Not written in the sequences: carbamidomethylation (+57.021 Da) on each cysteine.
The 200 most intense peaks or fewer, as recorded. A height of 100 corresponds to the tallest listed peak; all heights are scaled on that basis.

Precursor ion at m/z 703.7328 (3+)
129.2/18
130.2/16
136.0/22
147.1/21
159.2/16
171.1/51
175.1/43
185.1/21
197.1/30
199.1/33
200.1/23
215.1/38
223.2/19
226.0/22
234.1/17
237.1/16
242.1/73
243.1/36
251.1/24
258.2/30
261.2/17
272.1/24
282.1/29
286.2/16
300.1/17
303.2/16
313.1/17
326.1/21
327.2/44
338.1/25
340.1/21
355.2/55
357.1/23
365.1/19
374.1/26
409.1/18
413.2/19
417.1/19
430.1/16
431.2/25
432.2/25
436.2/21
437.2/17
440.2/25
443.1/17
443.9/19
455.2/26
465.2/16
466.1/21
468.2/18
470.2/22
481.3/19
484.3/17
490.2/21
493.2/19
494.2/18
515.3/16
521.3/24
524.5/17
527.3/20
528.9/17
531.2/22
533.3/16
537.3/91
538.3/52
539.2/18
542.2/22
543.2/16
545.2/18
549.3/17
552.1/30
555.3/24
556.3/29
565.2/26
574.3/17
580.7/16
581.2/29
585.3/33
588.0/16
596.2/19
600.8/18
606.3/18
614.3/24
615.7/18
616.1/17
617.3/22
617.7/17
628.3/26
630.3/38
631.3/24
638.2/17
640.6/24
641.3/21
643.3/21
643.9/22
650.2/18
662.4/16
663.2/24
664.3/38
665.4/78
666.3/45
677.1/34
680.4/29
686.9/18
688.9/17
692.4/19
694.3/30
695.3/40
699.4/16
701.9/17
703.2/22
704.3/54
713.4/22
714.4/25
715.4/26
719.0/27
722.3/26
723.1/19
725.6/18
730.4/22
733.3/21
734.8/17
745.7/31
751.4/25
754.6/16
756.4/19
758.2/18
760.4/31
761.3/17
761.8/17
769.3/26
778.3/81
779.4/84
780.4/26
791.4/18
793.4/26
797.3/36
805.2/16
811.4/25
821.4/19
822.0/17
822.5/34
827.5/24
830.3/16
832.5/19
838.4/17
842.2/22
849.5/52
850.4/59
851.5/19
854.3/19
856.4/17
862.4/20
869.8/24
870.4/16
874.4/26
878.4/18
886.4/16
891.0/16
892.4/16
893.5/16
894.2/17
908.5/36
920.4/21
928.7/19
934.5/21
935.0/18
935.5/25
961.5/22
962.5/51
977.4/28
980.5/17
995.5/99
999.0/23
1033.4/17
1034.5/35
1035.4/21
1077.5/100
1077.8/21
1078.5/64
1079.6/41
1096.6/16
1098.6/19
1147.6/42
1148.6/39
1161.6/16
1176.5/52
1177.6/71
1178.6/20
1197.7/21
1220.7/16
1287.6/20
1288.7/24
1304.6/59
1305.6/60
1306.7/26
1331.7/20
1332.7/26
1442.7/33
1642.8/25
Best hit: IGALISLHQVDLALQYAQR - high, 99%
Modified residues: none | Chemical formula: C95H157N27O27 | Theoretical neutral mass: 2108.1742 Da | Precursor mass error: +1.1 ppm | Explained intensity: 21% | Bonds covered: 16 of 18 | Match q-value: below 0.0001 | Source protein: Phosphonates import ATP-binding protein PhnC 1 (phnC1, Q119J0) | Organism: Trichodesmium erythraeum | Measured neutral mass: 2108.177 Da
Assigned peaks:
* 1077.5 = y9
* 537.3 = y4
* 778.3 = y6
* 665.4 = y5
* 242.1 = b3
* 1305.6 = y11 iso1
* 1304.6 = y11
* 355.2 = b4
* 849.5 = y7
* 1176.5 = y10
* 962.5 = y8
* 171.1 = b2
* 175.1 = y1
* 1147.6 = b11
* 760.4 = y6-H2O
* 374.1 = y3
* 555.3 = b6
* 357.1 = y3-NH3
* 136.0 = imm. Y
* 934.5 = y16++
* 1331.7 = b13
* 821.4 = y14++
* 574.3 = b11++
* 303.2 = y2
* 286.2 = y2-NH3

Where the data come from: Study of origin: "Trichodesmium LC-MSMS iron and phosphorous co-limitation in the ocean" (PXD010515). Species of origin: Trichodesmium erythraeum IMS101. Recorded for this sample: strain: IMS101. enzyme=trypsin. Instrument | Orbitrap Fusion. Fragment tolerance: 0.5 m/z.